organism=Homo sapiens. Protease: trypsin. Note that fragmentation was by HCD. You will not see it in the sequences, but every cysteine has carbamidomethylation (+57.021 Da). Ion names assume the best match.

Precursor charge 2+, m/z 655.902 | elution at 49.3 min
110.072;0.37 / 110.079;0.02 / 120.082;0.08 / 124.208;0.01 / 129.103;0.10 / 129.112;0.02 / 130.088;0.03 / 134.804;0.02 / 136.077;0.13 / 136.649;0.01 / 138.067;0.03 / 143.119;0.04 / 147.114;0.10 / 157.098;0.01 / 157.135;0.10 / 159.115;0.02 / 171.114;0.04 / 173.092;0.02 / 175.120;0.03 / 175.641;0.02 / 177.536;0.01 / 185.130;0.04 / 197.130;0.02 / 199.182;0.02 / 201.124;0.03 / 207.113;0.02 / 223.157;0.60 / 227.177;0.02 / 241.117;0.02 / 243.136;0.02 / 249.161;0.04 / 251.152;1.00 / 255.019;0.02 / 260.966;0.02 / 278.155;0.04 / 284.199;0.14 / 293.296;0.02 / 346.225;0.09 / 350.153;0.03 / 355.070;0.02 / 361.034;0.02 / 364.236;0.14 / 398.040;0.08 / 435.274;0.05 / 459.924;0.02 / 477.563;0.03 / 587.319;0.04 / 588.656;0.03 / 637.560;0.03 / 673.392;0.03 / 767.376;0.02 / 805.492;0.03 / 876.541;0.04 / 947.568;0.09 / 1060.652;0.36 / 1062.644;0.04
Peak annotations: H immonium at 110.072, y1-H2O at 129.103, y1-NH3 at 130.088, internal AV-CO at 143.119, y1 at 147.114, internal IA-CO at 157.135, internal AV at 171.114, internal IA at 185.130, internal II-CO at 199.182, internal VT at 201.124, a2 at 223.157, internal II at 227.177, b2 at 251.152, y2 at 278.155, b3-H2O at 346.225, b3 at 364.236, b4 at 435.274, y7 at 805.492, y9 at 947.568, y10 at 1060.652
Best candidate: HIIAAVTLTLMK
Assignment confidence: secure, 99%
Backbone bonds with an ion: 6 of 11; From protein: Transketolase-like protein 2 (TKTL2, Q9H0I9); Measured neutral mass: 1309.789 Da